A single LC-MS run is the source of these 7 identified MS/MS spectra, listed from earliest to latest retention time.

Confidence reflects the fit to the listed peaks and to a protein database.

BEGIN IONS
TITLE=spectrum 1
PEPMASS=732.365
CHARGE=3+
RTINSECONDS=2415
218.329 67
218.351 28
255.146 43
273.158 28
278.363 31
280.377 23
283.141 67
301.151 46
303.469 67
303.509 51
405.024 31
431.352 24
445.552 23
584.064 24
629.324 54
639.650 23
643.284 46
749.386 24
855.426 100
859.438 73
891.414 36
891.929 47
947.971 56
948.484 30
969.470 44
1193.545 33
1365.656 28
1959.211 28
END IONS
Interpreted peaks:
- 629.324: y6
- 855.426: y8 +PE
- 969.470: y9 +N
- 1193.545: y11 +SH
- 1365.656: y13 +TA
- 891.414: y17²⁺
- 947.971: y18²⁺ +I
- 301.151: b4
- 283.141: b4-H2O
- 273.158: a4
Suggested sequence: GGSVIGVM[+15.9949]ITASHNPEPDNGVK, 90%
Chemical formula: C92H151N27O33S; Theoretical neutral mass: 2194.0688 Da; Protein match: Phosphoacetylglucosamine mutase (nst, Q9VTZ4); Location: 57-78; Measured neutral mass: 2194.073 Da

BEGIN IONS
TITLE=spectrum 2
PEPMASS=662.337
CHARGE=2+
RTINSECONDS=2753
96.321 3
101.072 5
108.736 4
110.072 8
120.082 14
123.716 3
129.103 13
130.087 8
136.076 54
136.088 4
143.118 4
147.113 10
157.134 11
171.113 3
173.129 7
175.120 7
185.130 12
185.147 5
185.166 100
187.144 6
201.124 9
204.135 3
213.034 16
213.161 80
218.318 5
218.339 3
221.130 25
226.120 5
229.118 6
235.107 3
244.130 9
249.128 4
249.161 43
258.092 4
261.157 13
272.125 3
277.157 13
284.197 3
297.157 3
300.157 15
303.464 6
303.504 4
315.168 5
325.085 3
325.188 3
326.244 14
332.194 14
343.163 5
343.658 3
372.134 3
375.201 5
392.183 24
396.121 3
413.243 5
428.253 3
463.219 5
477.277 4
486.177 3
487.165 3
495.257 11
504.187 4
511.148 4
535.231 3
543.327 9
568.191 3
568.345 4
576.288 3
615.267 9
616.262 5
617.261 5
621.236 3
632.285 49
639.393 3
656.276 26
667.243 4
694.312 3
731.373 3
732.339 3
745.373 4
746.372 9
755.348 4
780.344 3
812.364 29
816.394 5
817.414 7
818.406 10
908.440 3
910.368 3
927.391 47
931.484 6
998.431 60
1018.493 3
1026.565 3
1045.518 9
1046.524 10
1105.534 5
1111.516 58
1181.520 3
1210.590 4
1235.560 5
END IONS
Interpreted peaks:
- 147.113: y1 +K
- 261.157: y2 +N
- 332.194: y3 +A
- 495.257: y4 +Y
- 656.276: y5 +C[+58.0055]
- 755.348: y6 +V
- 812.364: y7 +G
- 927.391: y8 +D
- 998.431: y9 +A
- 1111.516: y10 +L
- 1210.590: y11 +V
- 213.161: b2 +LV
- 326.244: b3 +L
- 129.103: y1-H2O
- 130.087: y1-NH3
- 244.130: y2-NH3
- 315.168: y3-NH3
- 910.368: y8-NH3
- 1045.518: b10-H2O
- 185.166: a2
- 157.134: internal LA-CO
- 185.130: internal LA
- 235.107: internal YA
- 272.125: internal DGV
- 284.197: internal VLA
- 300.157: internal LAD
- 325.085: internal C[+58.0055]Y
- 343.163: internal ADGV
- 396.121: internal C[+58.0055]YA
- 136.076: imm(Y)
- 1046.524: b10-H2O M+1
Suggested sequence: LVLADGVC[+58.0055]YANK, 90%
Protein match: Granny smith, isoform F (grsm, A0A0C4FEI8); Location: 488-499; Measured neutral mass: 1322.659 Da

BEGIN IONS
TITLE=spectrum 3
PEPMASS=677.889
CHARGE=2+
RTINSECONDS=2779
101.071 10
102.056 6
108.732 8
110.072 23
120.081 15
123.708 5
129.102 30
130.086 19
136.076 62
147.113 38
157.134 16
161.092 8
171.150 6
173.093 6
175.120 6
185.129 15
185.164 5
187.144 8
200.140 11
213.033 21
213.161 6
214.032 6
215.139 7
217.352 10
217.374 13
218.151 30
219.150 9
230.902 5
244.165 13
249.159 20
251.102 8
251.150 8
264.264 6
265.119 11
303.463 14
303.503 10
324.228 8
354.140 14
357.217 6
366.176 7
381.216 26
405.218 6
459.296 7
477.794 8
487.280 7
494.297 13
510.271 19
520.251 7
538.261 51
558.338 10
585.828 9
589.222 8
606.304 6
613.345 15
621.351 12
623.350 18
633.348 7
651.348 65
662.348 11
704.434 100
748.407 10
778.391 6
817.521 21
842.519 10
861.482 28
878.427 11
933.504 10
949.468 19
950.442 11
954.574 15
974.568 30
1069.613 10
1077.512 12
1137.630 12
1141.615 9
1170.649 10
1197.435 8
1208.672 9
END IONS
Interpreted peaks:
- 147.113: y1 +K
- 218.151: y2 +A
- 381.216: y3 +Y
- 494.297: y4 +L
- 704.434: y6 +PI
- 817.521: y7 +I
- 954.574: y8 +H
- 477.794: y8²⁺
- 1069.613: y9 +D
- 1170.649: y10 +T
- 585.828: y10²⁺
- 621.351: y11²⁺ +A
- 185.129: b2 +LA
- 538.261: b5 +TDH
- 651.348: b6 +I
- 748.407: b7 +P
- 861.482: b8 +I
- 974.568: b9 +L
- 1137.630: b10 +Y
- 1208.672: b11 +A
- 129.102: y1-H2O
- 130.086: y1-NH3
- 200.140: y2-H2O
- 520.251: b5-H2O
- 157.134: a2
- 510.271: a5
- 623.350: a6
- 173.093: internal AT
- 251.150: internal HI
- 324.228: internal IPI
- 354.140: internal TDH
- 366.176: internal DHI
- 110.072: imm(H)
- 136.076: imm(Y)
Suggested sequence: LATDHIPILYAK, 99%
Chemical formula: C64H103N15O17; Theoretical neutral mass: 1353.7656 Da; Protein match: glutamine--fructose-6-phosphate transaminase (isomerizing) (Gfat2, Q9VAW3); Location: 212-223; Measured neutral mass: 1353.763 Da

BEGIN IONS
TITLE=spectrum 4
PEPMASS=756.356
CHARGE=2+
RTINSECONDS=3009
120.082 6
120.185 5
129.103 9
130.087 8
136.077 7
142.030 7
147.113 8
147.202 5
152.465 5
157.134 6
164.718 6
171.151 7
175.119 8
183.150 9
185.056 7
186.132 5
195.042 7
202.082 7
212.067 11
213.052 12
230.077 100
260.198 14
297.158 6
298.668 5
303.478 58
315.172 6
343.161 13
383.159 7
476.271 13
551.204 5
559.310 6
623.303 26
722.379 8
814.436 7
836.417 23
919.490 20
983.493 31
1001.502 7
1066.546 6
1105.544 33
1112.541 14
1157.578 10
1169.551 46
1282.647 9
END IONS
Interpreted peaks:
- 147.113: y1 +K
- 260.198: y2 +I
- 476.271: y4 +TD
- 623.303: y5 +M[+15.9949]
- 722.379: y6 +V
- 836.417: y7 +N
- 983.493: y8 +F
- 1112.541: y9 +E
- 1169.551: y10 +G
- 1282.647: y11 +L
- 230.077: b2 +DN
- 343.161: b3 +L
- 129.103: y1-H2O
- 130.087: y1-NH3
- 559.310: y5-CH4SO
- 919.490: y8-CH4SO
- 212.067: b2-H2O
- 213.052: b2-NH3
- 383.159: b4-NH3
- 202.082: a2
- 315.172: a3
- 120.082: imm(F)
Suggested sequence: DNLGEFNVM[+15.9949]TDIK, 99%
Chemical formula: C64H102N16O24S; Theoretical neutral mass: 1510.6974 Da; Measured neutral mass: 1510.697 Da

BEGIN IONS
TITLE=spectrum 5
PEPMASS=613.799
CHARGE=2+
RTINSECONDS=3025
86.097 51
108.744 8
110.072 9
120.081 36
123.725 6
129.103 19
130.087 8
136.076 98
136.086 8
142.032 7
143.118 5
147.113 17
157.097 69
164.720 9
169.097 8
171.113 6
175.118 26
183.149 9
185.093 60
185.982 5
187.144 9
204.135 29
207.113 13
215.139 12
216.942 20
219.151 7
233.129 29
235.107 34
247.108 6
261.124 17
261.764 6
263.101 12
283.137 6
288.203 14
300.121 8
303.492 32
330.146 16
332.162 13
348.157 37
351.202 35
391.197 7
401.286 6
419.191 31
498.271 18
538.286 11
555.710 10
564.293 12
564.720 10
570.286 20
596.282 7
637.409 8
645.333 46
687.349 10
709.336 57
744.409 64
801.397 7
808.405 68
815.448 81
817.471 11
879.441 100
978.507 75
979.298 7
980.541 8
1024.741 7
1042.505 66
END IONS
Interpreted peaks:
- 175.118: y1 +R
- 288.203: y2 +I
- 401.286: y3 +L
- 709.336: y5 +C[+58.0055]M[+15.9949]
- 808.405: y6 +V
- 879.441: y7 +A
- 1042.505: y8 +Y
- 570.286: y9²⁺ +P
- 185.093: b2 +SP
- 348.157: b3 +Y
- 419.191: b4 +A
- 645.333: y5-CH4SO
- 744.409: y6-CH4SO
- 815.448: y7-CH4SO
- 978.507: y8-CH4SO
- 538.286: y9-CH4SO²⁺
- 330.146: b3-H2O
- 157.097: a2
- 391.197: a4
- 143.118: internal AV-CO
- 171.113: internal AV
- 207.113: internal YA-CO
- 233.129: internal PY-CO
- 235.107: internal YA
- 261.124: internal PY
- 332.162: internal PYA
- 86.097: imm(L/I)
- 136.076: imm(Y)
Suggested sequence: SPYAVC[+58.0055]M[+15.9949]LIR, 90%
Measured neutral mass: 1225.583 Da

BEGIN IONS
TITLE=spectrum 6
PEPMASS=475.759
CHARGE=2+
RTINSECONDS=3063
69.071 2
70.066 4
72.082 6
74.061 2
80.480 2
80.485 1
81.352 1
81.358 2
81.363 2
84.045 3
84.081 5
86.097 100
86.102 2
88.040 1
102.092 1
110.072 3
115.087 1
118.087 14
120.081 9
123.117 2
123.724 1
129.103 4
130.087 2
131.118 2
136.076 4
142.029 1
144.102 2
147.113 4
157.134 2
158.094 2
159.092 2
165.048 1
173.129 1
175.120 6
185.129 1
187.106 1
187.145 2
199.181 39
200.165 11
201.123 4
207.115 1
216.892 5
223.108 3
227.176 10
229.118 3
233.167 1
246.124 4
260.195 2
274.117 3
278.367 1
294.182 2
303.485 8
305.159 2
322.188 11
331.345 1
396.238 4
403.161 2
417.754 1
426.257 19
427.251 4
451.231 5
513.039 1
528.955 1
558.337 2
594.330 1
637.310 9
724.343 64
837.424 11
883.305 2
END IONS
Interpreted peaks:
- 175.120: y1 +R
- 322.188: y2 +F
- 451.231: y3 +E
- 637.310: y4 +W
- 724.343: y5 +S
- 837.424: y6 +L
- 227.176: b2 +IL
- 158.094: y1-NH3
- 305.159: y2-NH3
- 199.181: a2
- 173.129: internal LS-CO
- 201.123: internal LS
- 246.124: internal SW-CO
- 274.117: internal SW
- 403.161: internal SWE
- 84.045: imm(E-H2O)
- 86.097: imm(L/I)
- 120.081: imm(F)
- 159.092: imm(W)
Suggested sequence: ILSWEFR, 99%
Chemical formula: C46H67N11O11; Theoretical neutral mass: 949.5022 Da; Protein match: RE68566p (Dmel\CG13893, Q8SYC4); Location: 307-313; Measured neutral mass: 949.503 Da

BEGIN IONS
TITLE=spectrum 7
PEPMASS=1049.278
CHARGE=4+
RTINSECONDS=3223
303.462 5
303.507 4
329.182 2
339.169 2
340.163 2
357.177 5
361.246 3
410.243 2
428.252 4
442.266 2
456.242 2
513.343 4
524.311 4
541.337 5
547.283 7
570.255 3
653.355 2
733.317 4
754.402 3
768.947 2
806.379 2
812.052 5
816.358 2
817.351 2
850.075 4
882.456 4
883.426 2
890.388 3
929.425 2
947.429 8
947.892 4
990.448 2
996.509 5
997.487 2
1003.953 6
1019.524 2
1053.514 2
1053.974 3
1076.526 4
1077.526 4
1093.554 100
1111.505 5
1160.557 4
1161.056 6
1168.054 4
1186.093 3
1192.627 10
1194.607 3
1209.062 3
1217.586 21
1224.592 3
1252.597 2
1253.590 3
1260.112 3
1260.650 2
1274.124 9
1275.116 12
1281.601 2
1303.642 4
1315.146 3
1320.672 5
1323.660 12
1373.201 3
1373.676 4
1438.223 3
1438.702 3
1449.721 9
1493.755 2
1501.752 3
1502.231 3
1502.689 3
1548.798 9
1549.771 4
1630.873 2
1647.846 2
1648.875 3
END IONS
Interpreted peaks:
- 361.246: y3 +TIK
- 524.311: y4 +Y
- 653.355: y5 +E
- 754.402: y6 +T
- 882.456: y7 +Q
- 996.509: y8 +N
- 1093.554: y9 +P
- 547.283: y9²⁺
- 1192.627: y10 +V
- 1320.672: y11 +Q
- 1449.721: y12 +E
- 1548.798: y13 +V
- 1647.846: y14 +V
- 1019.524: y26³⁺
- 428.252: b4
- 541.337: b5 +L
- 1160.557: b20²⁺
- 1217.586: b21²⁺ +N
- 812.052: b21³⁺
- 1274.124: b22²⁺ +I
- 1323.660: b23²⁺ +V
- 1373.201: b24²⁺ +V
- 1501.752: b26²⁺ +EQ
- 1076.526: y9-NH3
- 1303.642: y11-NH3
- 410.243: b4-H2O
- 1209.062: b21-NH3²⁺
- 1315.146: b23-NH3²⁺
- 513.343: a5
- 329.182: internal LSQ
- 339.169: internal VEQ-H2O
- 340.163: internal PNQ
- 357.177: internal VEQ
- 442.266: internal LSQL
- 570.255: internal PNQTE
- 733.317: internal PNQTEY
- 1077.526: y9-NH3 M+1
- 1161.056: b20²⁺ M+1
Suggested sequence: VLSQLPSM[+15.9949]EHQIIHGDFNEQNIVVEQVPNQTEYTIK, 90%
Chemical formula: C184H289N49O61S; Theoretical neutral mass: 4193.0739 Da; Protein match: Hydroxylysine kinase (Hykk, Q8SY12); Location: 260-295; Measured neutral mass: 4193.083 Da

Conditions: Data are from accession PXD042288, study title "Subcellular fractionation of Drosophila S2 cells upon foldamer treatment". Sample origin: Drosophila melanogaster. Experimental condition: material: cultured cells; medium: Schneider's Drosophila medium; time: 48 h. The protease used was trypsin. Data were collected with HCD fragmentation on Q Exactive HF.